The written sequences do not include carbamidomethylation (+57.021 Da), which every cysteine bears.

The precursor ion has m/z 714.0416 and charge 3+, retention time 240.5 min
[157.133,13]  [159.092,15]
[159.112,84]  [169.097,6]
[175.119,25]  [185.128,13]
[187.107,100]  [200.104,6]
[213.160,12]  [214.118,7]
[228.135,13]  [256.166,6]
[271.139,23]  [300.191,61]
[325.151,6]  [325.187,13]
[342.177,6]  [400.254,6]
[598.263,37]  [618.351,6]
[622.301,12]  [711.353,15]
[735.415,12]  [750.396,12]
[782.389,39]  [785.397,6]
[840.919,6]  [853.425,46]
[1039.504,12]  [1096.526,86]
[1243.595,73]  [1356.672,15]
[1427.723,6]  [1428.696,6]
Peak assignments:
| m/z | ion |
|---|---|
| 157.133 | internal-LA-CO |
| 159.092 | imm(W) |
| 159.112 | a2 |
| 169.097 | b2-H2O |
| 175.119 | y1 |
| 185.128 | internal-LA |
| 187.107 | b2 |
| 200.104 | internal-AQ |
| 213.160 | internal-VL |
| 214.118 | internal-AAA |
| 256.166 | internal-LAA |
| 271.139 | internal-AAQ |
| 300.191 | b3 |
| 342.177 | internal-AAQA |
| 598.263 | y5 |
| 622.301 | y11++ |
| 711.353 | y6 |
| 782.389 | y7 |
| 785.397 | y15++ |
| 840.919 | y16-NH3++ |
| 853.425 | y8 |
| 1039.504 | y9 |
| 1096.526 | y10 |
| 1243.595 | y11 |
| 1356.672 | y12 |
| 1427.723 | y13 |
Proposed peptide: SVLAAQAAALFGWAALGHNDR picked at isotope +1, 70%; SVLAAEAAALFGWAALGHNDR, 20%
Measured neutral mass: 2139.103 Da (M+1 peak)

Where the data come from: The sample originates from Pseudomonas putida KT2440. Digestion protease: trypsin. The mass spectrometer used for acquisition was LTQ Orbitrap XL.